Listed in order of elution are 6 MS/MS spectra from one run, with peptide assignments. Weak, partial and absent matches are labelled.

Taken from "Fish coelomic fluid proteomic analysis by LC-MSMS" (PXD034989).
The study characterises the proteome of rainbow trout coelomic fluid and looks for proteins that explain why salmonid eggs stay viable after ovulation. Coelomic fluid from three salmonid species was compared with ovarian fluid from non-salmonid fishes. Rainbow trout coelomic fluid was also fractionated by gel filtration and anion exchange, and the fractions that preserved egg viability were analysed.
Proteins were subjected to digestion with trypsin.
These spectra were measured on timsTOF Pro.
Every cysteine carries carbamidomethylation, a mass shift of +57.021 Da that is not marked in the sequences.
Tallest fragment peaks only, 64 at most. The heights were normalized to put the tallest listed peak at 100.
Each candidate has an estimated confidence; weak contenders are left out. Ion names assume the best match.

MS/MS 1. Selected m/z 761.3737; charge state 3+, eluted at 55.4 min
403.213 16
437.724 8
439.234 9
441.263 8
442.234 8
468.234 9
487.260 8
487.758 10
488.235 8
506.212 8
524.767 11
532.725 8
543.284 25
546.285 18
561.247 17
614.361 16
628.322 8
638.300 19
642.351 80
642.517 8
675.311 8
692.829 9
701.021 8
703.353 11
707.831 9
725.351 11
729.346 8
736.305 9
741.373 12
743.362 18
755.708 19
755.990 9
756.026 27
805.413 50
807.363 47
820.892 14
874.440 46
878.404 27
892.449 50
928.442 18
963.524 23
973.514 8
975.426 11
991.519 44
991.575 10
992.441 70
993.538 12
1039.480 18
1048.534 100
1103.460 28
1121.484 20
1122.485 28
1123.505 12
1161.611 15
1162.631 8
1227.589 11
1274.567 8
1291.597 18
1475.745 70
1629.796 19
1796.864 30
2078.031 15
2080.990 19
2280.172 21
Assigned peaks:
ion	m/z
b(7)²⁺	403.21
b(8)-H2O²⁺	437.72
b(4)	442.23
b(9)-H2O²⁺	487.26
b(9)-NH3²⁺	487.76
b(10)²⁺	524.77
b(5)	543.28
y(4)	546.29
y(9)²⁺	561.25
a(6)	614.36
b(6)	642.35
y(5)-H2O	675.31
y(6)-CH4SO	743.36
p-NH3³⁺	755.71
b(7)	805.41
y(6)	807.36
y(14)²⁺	820.89
b(8)-H2O	874.44
y(7)	878.40
b(8)	892.45
y(8)-CH4SO	928.44
a(9)	963.52
b(9)-H2O	973.51
y(8)-NH3	975.43
b(9)	991.52
y(8)	992.44
b(10)	1048.53
y(9)-H2O	1103.46
y(9)	1121.48
b(11)	1161.61
y(11)-CH4SO	1227.59
y(11)-NH3	1274.57
y(11)	1291.60
b(14)	1475.75
Best hit: RADVTVYSVGIENANM[Oxidation]EELR
Confidence in the match: 0.99
Monoisotopic mass: 2281.1009 Da | Error: -0.7 ppm | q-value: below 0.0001

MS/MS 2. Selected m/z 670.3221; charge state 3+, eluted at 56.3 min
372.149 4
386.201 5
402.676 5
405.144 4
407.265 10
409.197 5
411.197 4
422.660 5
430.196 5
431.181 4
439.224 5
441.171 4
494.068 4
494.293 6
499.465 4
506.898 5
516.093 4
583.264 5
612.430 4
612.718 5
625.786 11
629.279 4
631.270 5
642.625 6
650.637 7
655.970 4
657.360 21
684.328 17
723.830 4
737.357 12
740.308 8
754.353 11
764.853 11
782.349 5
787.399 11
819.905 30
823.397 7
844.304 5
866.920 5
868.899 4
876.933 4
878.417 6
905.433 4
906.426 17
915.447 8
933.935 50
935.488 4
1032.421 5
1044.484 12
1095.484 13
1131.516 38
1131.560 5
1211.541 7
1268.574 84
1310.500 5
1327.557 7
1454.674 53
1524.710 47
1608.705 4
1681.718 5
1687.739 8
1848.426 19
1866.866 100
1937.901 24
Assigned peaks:
ion	m/z
NLAS internal	386.20
y(3)	407.27
SVHS internal	411.20
y(4)	494.29
y(10)-H2O²⁺	625.79
y(5)	657.36
y(11)²⁺	684.33
y(13)-H2O²⁺	754.35
y(14)²⁺	819.91
y(15)²⁺	876.93
y(16)²⁺	905.43
y(7)	915.45
y(17)²⁺	933.94
y(8)	1044.48
y(9)	1131.52
y(10)	1268.57
y(12)	1454.67
y(17)	1866.87
y(18)	1937.90
Best hit: AAGGNLASVHSEEEYSFLK
Confidence in the match: 0.99
Monoisotopic mass: 2007.9538 Da | Error: -4.6 ppm | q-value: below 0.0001

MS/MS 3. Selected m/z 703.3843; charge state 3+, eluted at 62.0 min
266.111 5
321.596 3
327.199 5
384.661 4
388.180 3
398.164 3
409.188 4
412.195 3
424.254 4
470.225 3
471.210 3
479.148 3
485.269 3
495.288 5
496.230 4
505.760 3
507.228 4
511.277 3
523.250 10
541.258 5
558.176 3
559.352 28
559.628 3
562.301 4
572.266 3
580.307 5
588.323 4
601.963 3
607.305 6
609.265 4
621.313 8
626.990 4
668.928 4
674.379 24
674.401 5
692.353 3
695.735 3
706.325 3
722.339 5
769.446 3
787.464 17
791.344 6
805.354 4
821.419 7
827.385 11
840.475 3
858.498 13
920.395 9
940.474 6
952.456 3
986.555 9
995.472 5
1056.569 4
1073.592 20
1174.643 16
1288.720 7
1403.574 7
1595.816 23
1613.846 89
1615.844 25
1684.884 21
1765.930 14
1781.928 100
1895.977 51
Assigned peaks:
ion	m/z
b(3)	327.20
TSQA internal	388.18
APND internal	398.16
b(4)	424.25
y(9)-NH3²⁺	485.27
b(5)	495.29
PNDLT internal	541.26
y(5)	559.35
y(6)	674.38
y(7)-H2O	769.45
y(7)	787.46
b(8)	821.42
y(8)	858.50
y(9)	986.56
y(10)-NH3	1056.57
y(10)	1073.59
y(11)	1174.64
y(15)-H2O	1595.82
y(15)	1613.85
y(16)	1684.88
y(17)	1781.93
y(18)	1895.98
Best hit: VLNPAPNDLTSQALDGLNKK
Confidence in the match: 0.99
Monoisotopic mass: 2107.1273 Da | Error: +1.8 ppm | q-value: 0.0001

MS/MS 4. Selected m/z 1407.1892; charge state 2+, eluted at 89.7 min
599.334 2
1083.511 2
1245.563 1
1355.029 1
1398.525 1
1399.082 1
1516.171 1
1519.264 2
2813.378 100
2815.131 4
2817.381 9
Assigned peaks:
ion	m/z
b(6)	599.33
y(11)	1245.56
p	2813.38
Best hit: IGDLSILNQELGESVYEPGSTFVM[Oxidation]AK
Confidence in the match: 0.60

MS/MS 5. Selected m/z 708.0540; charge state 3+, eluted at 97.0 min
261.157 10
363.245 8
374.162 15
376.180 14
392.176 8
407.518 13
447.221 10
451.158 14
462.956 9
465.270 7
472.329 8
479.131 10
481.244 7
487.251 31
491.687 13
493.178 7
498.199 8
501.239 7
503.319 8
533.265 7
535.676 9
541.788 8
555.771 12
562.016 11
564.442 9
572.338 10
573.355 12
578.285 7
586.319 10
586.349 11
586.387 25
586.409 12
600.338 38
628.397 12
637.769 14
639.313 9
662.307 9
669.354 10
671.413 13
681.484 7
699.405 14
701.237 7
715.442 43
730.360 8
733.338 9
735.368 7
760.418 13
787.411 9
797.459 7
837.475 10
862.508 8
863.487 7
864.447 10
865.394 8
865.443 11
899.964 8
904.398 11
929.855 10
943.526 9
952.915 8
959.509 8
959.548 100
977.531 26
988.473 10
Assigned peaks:
ion	m/z
y(2)	261.16
b(7)²⁺	376.18
y(5)	586.39
PFEIL internal	600.34
PFEILV internal	699.41
y(6)	715.44
b(7)-H2O	733.34
y(7)	862.51
b(8)	864.45
b(9)-H2O	959.51
y(8)	959.55
b(9)	977.53
Best hit: GKEYVSSLLWPFEILVNK
Confidence in the match: 0.90
Monoisotopic mass: 2121.1510 Da | Error: -5.1 ppm | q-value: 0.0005

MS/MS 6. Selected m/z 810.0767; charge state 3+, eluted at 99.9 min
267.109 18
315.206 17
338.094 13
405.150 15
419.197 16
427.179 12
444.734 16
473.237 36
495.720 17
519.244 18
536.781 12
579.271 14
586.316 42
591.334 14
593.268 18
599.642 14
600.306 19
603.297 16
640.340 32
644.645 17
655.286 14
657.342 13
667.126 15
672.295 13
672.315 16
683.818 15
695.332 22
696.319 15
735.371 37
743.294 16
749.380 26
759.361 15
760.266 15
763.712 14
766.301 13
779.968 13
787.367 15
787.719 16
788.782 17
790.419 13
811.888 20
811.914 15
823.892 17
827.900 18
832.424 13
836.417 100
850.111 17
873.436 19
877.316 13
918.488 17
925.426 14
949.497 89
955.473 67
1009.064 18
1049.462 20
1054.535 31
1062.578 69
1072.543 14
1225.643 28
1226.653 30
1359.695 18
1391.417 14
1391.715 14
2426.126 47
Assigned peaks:
ion	m/z
y(3)	473.24
y(4)	586.32
b(6)	657.34
y(5)	749.38
y(6)	836.42
y(7)	949.50
b(9)-H2O	955.47
b(10)-H2O	1054.54
y(8)	1062.58
b(10)	1072.54
y(9)	1225.64
y(9) iso1	1226.65
Best hit: LVESLDQSTVMYLISYIYYK
Confidence in the match: 0.90
Monoisotopic mass: 2427.2284 Da | Error: -8.3 ppm | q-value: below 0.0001